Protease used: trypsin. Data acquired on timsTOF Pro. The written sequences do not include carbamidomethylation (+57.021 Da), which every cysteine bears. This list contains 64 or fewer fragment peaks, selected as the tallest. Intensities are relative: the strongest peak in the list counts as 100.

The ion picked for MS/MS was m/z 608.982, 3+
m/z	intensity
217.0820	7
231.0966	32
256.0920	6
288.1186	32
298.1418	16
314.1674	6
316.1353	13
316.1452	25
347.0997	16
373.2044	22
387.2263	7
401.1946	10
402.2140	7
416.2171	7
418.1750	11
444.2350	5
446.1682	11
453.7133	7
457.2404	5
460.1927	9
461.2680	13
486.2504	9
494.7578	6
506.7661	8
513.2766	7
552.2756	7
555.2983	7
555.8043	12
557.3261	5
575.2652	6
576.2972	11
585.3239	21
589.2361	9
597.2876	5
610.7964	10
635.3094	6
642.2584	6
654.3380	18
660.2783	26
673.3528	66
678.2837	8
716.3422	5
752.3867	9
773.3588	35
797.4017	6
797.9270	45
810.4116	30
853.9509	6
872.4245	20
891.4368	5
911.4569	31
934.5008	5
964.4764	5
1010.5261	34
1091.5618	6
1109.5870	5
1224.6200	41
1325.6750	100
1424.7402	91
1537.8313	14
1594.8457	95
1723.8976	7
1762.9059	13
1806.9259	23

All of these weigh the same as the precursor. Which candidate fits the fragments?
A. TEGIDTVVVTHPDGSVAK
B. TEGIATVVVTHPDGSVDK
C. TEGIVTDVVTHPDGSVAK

Selected: C, TEGIVTDVVTHPDGSVAK.

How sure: very high
Peak annotations: int TD (217.08), b(2) (231.10), b(3) (288.12), y(4)-NH3 (387.23), y(5) (461.27), y(15)³⁺ (513.28), y(11)²⁺ (555.30), y(6) (576.30), y(13)-H2O²⁺ (654.34), y(7) (673.35), b(7) (716.34), b(8)-H2O (797.40), y(16)²⁺ (797.93), y(8) (810.41), y(9) (911.46), y(10) (1010.53), y(11) (1109.59), y(12) (1224.62), y(13) (1325.68), y(14) (1424.74), y(15) (1537.83), y(16) (1594.85), y(17) (1723.90)